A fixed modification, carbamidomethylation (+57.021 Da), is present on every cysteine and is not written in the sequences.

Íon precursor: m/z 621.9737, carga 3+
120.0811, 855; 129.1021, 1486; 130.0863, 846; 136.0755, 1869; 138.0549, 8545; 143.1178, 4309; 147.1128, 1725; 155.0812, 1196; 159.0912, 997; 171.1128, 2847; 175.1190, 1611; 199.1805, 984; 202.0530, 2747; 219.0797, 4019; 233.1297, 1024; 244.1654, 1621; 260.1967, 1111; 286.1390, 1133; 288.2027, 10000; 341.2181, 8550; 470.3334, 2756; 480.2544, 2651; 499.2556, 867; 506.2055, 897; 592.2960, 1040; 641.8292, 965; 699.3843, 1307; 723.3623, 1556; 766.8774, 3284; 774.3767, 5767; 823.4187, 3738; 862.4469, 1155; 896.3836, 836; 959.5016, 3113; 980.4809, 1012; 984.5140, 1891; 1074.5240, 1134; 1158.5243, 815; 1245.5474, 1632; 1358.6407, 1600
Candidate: AM[+15.9949]LSYVWPEDRPDLR
Est. probability: 99%
Mods: oxidation on M2
Molecular formula: C83H126N22O25S
Theoretical neutral mass: 1862.8985 Da
Precursor error: +0.4 ppm
Intensity explained: 34%
Bond coverage: 8 of 14
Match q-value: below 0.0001
Source protein: Iron-sulfur clusters transporter ABCB7, mitochondrial (Abcb7, Q61102)
Protein positions: 123-137
Precursor neutral mass: 1862.899 Da
Marked peaks: 175.1190: y1+; 288.2027: y2+; 499.2556: y8++; 592.2960: y9++; 641.8292: y10++; 723.3623: y11++; 766.8774: y12++; 823.4187: y13++; 219.0797: b2+; 980.4809: y8-NH3+; 155.0812: b2-CH4SO+; 136.0755: Y immonium; 159.0912: W immonium
Probable co-eluting peptide: GLDPYNMLPPK, charge 2, m/z 622.82; its peaks: 147.1128: y1+; 171.1128: b2+; 244.1654: y2+; 286.1390: b3+; 341.2181: y3+; 699.3843: y6+; 862.4469: y7+; 959.5016: y8+; 1074.5240: y9+

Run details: Biological source: Mus musculus. Recorded for this sample: genotype: wild type; material: spleen; extract: integral membrane fraction (carbonate-extracted); time: adult. Digestion: trypsin.